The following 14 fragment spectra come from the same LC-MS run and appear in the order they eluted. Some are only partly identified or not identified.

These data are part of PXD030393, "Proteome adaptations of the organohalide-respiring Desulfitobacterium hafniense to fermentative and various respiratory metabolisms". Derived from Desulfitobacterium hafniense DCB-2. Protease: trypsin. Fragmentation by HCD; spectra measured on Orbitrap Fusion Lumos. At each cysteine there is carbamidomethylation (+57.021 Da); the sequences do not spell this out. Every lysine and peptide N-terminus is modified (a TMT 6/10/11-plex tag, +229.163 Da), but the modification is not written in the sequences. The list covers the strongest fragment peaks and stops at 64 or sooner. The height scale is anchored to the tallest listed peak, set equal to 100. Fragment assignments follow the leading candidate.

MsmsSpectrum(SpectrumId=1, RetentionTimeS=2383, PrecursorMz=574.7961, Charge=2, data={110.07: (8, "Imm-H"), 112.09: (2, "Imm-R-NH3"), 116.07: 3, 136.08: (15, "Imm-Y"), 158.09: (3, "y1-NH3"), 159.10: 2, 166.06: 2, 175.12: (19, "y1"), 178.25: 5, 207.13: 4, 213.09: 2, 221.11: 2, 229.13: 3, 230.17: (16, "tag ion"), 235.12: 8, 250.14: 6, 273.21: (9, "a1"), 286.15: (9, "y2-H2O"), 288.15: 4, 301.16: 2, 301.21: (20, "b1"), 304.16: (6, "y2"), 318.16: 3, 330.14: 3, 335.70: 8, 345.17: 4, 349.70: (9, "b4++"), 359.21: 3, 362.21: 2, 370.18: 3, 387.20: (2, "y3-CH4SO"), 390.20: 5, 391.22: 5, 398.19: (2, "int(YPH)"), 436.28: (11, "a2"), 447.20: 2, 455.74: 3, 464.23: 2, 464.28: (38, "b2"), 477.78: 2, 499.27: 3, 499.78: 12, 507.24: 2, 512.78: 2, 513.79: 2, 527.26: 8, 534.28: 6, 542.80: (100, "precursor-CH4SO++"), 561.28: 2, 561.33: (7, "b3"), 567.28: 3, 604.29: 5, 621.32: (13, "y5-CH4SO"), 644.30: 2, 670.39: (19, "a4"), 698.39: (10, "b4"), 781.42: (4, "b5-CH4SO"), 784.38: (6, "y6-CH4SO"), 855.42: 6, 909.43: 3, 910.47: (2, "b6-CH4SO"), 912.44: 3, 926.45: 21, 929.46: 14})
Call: AYPHM[+15.9949]ER, 0.85
Theoretical neutral mass: 1147.5647 Da | Share of listed intensity explained: 65%

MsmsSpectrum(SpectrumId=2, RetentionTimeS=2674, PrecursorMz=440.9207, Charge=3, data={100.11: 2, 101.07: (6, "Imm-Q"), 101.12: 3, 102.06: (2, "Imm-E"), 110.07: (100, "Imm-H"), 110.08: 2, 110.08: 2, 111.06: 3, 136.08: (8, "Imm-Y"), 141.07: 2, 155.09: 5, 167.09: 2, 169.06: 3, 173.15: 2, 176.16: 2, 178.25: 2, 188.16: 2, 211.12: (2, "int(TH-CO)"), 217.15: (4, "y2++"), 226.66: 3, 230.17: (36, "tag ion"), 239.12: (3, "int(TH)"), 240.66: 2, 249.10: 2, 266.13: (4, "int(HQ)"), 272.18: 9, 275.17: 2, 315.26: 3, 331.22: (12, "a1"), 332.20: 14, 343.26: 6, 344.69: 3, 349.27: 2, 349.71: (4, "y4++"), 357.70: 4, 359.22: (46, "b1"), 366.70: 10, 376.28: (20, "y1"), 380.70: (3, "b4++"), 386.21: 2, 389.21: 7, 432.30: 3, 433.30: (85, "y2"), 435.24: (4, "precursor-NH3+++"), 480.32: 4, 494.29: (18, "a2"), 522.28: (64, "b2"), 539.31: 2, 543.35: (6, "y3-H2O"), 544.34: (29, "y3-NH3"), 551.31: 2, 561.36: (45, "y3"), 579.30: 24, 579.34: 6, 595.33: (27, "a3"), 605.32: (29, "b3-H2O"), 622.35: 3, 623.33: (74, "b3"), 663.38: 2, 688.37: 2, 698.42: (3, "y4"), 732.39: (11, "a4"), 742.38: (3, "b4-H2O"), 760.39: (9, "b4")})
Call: EYTHQGK, 0.99
Theoretical neutral mass: 1319.7239 Da | Share of listed intensity explained: 81%

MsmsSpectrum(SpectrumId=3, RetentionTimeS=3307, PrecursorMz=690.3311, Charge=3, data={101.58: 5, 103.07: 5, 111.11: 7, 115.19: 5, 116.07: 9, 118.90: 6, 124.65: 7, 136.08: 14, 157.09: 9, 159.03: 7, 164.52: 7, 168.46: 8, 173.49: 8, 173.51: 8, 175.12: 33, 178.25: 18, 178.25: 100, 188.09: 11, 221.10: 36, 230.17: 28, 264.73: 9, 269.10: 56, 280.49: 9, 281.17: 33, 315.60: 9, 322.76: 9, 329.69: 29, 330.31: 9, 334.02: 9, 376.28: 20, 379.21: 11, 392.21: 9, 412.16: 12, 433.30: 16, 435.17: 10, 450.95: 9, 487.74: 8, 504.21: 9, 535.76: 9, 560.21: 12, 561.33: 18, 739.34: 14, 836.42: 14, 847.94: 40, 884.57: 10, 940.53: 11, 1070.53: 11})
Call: no confident match

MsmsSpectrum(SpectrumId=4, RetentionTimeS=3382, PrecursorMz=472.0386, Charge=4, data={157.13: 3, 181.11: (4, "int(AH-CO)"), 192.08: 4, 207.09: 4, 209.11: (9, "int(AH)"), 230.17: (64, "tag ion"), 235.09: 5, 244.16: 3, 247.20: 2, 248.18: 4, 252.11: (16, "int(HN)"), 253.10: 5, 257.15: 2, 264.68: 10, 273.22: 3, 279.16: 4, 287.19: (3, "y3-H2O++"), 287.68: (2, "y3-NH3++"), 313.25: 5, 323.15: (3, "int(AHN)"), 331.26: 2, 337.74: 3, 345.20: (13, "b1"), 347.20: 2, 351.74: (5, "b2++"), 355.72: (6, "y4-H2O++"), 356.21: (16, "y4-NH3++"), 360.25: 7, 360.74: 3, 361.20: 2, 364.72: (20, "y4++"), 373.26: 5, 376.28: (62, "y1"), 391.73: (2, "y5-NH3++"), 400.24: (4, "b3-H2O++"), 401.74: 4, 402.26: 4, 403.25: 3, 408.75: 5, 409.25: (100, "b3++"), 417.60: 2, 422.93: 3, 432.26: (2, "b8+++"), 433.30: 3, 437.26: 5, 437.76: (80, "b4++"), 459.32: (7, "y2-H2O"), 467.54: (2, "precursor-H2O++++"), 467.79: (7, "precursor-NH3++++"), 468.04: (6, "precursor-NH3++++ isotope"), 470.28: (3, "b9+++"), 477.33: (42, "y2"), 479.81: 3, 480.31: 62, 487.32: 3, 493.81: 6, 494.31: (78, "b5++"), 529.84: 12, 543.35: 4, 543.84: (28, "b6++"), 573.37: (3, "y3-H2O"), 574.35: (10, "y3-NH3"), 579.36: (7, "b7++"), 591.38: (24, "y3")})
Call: DKDGIVAHNTK, 0.99
Theoretical neutral mass: 1884.1037 Da | Share of listed intensity explained: 76%

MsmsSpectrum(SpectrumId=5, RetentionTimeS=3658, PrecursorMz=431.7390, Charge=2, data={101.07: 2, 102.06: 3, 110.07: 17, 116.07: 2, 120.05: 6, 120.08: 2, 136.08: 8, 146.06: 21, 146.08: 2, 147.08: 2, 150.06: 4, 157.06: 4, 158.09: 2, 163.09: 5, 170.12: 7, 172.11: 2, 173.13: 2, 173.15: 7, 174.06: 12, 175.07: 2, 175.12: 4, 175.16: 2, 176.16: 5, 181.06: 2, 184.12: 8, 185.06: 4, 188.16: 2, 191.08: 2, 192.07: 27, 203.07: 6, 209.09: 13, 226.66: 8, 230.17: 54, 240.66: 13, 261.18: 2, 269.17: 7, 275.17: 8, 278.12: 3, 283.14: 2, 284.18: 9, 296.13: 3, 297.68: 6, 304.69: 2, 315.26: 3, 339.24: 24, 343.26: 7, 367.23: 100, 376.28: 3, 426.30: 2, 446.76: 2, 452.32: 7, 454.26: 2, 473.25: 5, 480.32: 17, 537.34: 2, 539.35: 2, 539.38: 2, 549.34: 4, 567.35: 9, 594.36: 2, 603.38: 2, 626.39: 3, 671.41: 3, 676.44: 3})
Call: no peptide assigned

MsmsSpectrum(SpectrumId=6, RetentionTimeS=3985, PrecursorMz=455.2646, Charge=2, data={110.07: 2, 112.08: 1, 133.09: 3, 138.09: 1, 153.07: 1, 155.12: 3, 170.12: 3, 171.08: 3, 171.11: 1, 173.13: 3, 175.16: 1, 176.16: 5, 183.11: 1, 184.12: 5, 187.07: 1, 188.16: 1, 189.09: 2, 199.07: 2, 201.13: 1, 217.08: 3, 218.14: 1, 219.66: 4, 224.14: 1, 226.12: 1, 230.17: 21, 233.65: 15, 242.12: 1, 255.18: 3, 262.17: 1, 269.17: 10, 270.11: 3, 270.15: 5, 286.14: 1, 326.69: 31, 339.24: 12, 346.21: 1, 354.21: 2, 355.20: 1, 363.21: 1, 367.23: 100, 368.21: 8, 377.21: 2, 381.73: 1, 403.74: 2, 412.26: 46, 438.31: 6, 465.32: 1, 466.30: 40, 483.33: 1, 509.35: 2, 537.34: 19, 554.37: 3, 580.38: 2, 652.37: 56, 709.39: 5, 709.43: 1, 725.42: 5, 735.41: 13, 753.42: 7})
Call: no peptide assigned

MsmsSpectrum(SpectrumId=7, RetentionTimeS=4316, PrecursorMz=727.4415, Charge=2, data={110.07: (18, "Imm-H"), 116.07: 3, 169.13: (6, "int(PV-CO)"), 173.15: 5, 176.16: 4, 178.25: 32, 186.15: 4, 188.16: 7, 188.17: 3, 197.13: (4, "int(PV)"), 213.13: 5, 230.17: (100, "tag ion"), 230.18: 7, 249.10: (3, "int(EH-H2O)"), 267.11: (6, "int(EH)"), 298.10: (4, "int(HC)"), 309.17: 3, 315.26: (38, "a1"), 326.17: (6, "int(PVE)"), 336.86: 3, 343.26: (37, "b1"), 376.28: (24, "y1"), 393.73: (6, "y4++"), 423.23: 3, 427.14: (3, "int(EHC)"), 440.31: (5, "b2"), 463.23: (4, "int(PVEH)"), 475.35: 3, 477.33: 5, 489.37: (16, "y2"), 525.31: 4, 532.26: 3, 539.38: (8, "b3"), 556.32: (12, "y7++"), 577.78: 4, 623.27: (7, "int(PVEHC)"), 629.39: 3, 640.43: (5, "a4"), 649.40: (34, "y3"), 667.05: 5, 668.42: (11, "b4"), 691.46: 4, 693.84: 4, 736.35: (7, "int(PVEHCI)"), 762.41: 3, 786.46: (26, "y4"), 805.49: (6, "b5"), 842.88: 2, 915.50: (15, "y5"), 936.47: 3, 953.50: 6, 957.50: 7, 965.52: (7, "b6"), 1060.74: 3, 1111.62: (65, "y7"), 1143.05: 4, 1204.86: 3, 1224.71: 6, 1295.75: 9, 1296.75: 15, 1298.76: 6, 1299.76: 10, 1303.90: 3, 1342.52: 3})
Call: LPVEHCIK, 0.99
Theoretical neutral mass: 1452.8529 Da | Share of listed intensity explained: 71%

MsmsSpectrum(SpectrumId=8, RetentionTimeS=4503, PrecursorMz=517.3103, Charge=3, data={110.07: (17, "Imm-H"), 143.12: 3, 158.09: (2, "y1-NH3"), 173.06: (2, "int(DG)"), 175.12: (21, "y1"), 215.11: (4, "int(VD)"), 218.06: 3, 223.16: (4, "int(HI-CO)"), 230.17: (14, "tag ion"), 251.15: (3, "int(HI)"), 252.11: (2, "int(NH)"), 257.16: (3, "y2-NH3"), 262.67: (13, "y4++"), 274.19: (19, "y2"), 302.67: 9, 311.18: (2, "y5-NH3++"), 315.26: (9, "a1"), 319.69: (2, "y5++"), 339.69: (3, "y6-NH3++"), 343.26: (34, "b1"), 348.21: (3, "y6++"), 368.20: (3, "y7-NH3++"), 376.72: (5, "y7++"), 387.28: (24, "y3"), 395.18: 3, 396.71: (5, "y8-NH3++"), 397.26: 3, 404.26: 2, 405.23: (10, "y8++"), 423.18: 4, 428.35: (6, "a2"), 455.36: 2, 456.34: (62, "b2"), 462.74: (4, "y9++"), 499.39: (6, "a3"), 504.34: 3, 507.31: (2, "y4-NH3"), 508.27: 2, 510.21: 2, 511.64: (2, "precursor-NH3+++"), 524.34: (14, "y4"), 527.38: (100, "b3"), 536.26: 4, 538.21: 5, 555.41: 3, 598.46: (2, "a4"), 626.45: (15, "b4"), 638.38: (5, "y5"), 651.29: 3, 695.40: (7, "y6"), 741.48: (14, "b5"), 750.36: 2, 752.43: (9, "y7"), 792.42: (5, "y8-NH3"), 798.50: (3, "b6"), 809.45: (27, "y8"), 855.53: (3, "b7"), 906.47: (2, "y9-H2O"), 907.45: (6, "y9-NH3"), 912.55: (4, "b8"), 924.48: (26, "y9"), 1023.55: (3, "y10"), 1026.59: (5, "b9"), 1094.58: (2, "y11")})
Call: LIAVDGGGNHIVR, 0.99
Theoretical neutral mass: 1548.8939 Da | Share of listed intensity explained: 91%

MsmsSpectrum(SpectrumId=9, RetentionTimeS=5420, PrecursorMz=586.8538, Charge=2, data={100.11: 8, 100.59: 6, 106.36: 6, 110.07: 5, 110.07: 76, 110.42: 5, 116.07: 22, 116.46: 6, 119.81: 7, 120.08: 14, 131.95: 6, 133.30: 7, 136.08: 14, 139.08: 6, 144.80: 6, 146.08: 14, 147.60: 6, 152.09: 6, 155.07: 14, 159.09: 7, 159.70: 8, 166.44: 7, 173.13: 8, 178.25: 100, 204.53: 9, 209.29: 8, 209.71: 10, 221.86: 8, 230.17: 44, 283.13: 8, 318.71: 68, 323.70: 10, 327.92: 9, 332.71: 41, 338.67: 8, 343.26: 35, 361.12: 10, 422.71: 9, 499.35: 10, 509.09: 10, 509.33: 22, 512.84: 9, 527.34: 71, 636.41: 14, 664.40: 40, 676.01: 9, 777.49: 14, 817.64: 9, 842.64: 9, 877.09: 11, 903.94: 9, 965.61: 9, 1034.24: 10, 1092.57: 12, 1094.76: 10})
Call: unknown

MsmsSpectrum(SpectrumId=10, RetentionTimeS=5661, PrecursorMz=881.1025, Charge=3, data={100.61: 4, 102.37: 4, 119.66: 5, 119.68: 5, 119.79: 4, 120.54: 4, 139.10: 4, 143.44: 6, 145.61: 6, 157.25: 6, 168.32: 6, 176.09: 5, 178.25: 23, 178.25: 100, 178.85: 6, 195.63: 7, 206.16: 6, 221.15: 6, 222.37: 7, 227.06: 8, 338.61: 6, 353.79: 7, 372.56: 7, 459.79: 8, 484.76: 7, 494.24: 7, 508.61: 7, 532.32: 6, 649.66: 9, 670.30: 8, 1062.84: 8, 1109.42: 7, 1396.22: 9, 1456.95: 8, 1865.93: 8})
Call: unassigned

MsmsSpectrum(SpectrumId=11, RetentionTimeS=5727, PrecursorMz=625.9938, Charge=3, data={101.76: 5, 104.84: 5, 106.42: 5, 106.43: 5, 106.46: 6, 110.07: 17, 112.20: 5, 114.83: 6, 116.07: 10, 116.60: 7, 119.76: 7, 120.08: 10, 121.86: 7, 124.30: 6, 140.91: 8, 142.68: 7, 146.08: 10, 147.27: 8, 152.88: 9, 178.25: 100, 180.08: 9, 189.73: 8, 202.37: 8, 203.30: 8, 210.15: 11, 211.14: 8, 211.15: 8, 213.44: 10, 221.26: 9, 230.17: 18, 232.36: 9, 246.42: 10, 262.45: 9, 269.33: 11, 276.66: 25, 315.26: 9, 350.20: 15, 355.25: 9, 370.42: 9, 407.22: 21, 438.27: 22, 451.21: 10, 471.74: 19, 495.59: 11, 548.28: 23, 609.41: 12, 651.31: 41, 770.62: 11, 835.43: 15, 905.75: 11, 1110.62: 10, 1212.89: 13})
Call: none found

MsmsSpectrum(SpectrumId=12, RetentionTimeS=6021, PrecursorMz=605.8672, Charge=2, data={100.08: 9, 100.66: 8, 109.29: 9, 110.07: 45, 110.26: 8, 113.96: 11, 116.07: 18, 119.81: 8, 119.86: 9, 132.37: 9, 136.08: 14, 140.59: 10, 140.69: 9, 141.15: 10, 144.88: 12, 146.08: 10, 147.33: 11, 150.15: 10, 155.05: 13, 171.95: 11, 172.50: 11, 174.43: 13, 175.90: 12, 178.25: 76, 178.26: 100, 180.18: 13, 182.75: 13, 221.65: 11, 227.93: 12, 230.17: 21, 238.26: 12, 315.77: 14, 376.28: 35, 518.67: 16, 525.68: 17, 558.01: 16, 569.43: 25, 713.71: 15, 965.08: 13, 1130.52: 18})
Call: none found

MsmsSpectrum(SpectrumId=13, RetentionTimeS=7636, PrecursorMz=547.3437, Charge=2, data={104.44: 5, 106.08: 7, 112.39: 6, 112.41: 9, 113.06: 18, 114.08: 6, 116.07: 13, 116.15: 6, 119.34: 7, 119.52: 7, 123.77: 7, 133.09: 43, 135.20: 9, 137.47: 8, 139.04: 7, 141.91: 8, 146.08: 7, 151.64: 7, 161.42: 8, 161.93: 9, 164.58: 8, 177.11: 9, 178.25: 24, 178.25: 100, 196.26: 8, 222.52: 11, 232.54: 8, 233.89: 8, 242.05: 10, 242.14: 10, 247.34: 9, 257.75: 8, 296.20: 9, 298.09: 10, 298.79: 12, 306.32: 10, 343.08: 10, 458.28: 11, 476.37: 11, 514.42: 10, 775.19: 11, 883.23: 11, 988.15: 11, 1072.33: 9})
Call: none found

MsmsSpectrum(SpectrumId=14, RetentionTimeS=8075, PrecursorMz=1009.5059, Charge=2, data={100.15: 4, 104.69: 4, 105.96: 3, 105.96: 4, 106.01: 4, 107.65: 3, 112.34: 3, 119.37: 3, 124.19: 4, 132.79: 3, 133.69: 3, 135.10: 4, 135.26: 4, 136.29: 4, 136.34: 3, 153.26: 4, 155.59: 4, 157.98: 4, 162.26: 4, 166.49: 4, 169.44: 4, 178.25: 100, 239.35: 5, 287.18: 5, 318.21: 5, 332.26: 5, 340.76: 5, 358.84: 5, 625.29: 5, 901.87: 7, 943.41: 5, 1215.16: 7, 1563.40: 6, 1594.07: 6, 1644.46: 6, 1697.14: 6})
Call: not identified